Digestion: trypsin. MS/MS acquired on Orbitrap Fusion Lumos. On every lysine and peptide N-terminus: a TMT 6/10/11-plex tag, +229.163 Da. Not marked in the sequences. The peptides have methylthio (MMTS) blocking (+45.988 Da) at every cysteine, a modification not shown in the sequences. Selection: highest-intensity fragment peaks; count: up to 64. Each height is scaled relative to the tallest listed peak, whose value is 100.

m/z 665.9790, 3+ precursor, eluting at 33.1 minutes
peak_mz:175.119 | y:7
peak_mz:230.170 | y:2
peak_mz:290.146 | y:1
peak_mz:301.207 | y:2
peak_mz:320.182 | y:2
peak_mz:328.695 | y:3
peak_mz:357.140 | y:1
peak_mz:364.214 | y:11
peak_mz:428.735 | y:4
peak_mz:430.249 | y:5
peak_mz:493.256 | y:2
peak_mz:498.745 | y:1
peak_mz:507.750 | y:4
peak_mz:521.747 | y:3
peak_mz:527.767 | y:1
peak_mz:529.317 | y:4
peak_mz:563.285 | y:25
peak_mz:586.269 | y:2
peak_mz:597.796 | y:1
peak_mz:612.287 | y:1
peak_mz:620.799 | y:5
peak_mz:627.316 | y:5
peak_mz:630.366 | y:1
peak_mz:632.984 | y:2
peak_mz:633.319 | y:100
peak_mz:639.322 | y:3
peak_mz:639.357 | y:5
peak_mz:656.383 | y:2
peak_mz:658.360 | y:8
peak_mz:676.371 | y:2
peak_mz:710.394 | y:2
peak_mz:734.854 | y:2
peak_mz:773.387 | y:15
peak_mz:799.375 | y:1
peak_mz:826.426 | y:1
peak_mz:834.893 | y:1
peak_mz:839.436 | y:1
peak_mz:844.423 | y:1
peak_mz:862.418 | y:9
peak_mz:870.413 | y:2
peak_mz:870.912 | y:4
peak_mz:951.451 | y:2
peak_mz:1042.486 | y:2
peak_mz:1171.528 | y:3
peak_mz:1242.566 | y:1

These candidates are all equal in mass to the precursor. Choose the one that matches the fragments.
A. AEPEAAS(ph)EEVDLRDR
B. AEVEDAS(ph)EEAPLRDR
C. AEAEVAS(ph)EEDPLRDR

Chosen: B (AEVEDAS(ph)EEAPLRDR). b and y ions matched to peaks: 4 for A, 13 for B and 6 for C.

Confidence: near certain
Fragment matches: {"175.12": "y(1)", "230.17": "tag ion", "290.15": "y(2)", "301.21": "b(1)", "320.18": "y(5)-NH3^2", "328.70": "y(5)^2", "364.21": "y(6)^2", "428.74": "y(7)^2", "430.25": "b(2)", "493.26": "y(8)^2", "527.77": "y(9)-H3PO4^2", "529.32": "b(3)", "563.29": "y(10)-H3PO4^2", "620.80": "y(11)-H3PO4^2", "630.37": "a(4)", "633.32": "precursor-H3PO4^3", "639.36": "y(5)-NH3", "656.38": "y(5)", "658.36": "b(4)", "710.39": "y(6)-NH3", "734.85": "y(13)-H3PO4^2", "773.39": "b(5)", "799.38": "y(14)-H3PO4^2", "839.44": "y(7)-NH3", "844.42": "b(6)", "862.42": "b(14)-H3PO4^2", "1042.49": "b(8)-H3PO4", "1171.53": "b(9)-H3PO4", "1242.57": "b(10)-H3PO4"}